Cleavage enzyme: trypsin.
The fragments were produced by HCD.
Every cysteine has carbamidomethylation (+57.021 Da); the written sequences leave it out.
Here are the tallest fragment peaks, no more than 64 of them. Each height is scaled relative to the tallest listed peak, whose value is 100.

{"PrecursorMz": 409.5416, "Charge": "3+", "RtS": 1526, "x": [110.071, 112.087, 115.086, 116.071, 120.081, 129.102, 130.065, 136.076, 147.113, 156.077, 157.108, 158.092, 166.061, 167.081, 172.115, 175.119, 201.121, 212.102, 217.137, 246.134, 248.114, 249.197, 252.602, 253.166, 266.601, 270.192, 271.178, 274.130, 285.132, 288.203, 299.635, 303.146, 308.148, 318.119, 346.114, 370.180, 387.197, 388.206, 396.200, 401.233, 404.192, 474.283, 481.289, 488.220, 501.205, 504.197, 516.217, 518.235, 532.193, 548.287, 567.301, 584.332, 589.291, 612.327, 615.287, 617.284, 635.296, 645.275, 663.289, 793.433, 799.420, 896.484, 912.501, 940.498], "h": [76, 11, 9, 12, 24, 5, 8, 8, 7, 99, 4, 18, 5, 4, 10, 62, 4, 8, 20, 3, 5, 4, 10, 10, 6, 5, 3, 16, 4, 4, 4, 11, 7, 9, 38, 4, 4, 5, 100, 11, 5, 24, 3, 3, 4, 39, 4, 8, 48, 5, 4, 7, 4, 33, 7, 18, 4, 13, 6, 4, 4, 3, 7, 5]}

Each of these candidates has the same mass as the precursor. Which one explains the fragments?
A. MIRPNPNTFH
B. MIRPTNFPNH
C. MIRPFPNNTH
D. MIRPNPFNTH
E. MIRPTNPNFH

A
How many b and y ions does each candidate match? 10 for A, 4 for B, 4 for C, 8 for D and 5 for E.

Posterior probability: 99%
Assignments: immonium H at 110.071, immonium R-NH3 at 112.087, immonium F at 120.081, y1 at 156.077, b3 2+ at 201.121, a2 at 217.137, y2-H2O at 285.132, y5-NH3 2+ at 299.635, y2 at 303.146, y5 2+ at 308.148, b3 at 401.233, y3 at 404.192, internal IRPN at 481.289, y4-NH3 at 501.205, y4 at 518.235, y9 2+ at 548.287, a5 at 584.332, b5 at 612.327, y5 at 615.287